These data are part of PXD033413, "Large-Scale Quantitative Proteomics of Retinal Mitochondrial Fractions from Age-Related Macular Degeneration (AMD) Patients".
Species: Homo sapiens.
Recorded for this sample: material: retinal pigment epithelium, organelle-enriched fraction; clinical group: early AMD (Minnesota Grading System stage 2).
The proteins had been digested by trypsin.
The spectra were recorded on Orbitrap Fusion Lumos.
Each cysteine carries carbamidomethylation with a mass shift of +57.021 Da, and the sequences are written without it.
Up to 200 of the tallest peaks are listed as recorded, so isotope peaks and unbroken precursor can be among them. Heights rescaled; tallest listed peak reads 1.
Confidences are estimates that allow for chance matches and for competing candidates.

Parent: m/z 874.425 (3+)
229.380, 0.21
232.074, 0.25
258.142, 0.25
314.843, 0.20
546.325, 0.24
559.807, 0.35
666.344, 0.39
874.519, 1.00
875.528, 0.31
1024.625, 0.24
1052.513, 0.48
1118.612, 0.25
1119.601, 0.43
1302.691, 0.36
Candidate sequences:
  CAVGSILSEGEESPSPELIDLYQK (confidence 60%)
Peaks accounted for: y5 at 666.344, y9 at 1118.612, y9++ at 559.807, y11 at 1302.691, b2 at 232.074, y2-NH3 at 258.142